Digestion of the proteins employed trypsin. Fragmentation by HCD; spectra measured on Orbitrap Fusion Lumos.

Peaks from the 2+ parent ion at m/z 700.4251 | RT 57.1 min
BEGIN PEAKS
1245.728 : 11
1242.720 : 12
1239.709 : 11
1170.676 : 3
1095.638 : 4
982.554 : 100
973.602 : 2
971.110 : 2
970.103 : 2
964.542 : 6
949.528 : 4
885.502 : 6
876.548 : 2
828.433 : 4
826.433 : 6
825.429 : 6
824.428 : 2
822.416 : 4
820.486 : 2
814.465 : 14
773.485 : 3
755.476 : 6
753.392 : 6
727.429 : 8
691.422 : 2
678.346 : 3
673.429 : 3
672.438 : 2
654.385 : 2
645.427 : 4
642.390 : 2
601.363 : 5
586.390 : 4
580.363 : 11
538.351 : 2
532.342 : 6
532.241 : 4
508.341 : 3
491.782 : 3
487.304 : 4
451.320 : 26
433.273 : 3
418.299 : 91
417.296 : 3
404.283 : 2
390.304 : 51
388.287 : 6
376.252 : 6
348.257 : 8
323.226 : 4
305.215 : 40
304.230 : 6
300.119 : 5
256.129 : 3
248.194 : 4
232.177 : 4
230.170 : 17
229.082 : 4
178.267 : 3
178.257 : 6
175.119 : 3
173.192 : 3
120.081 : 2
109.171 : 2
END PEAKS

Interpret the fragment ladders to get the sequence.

Precursor at m/z 700.4251 and 2+, hence neutral mass 1398.836 Da.

From the C-terminus, the y series, with water plus one proton (19.018) as its origin:
y1 451.320: +432.302 = K(+304.21)
y2 580.363: +129.043 = E
y3 727.429: +147.066 = F
y4 814.465: +87.036 = S
y5 885.502: +71.037 = A
y6 982.554: +97.052 = P
Difference between MH+ and the last y ion: 417.29 = L/I with the terminal +304.21

b series, reading in from the N-terminus, initial value a proton (1.007):
b1 418.299: +417.292 = L/I with the terminal +304.21
b3 586.390: +168.091 = a gap consistent with A + P
b5 820.486: +234.096 = a gap consistent with A + Y, or F + S, or H + P
b6 949.528: +129.042 = E
What remains between the final b ion and the whole peptide (MH+, less water)? 432.30 = K(+304.21)

Peptide match (+304.21)-IPASFEK(+304.21); calc. mass 1398.837 Da. Caveat: nothing in these steps tells L from I.

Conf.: confident
Annotated peaks: 120.081 Imm-F; 256.129 internal-PAS; 305.215 cleaved tag; 390.304 a1; 418.299 b1; 451.320 y1; 491.782 y6²⁺; 532.241 internal-PASFE; 580.363 y2; 586.390 b3; 691.422 precursor-H2O²⁺; 727.429 y3; 814.465 y4; 820.486 b5; 885.502 y5; 949.528 b6; 964.542 y6-H2O; 982.554 y6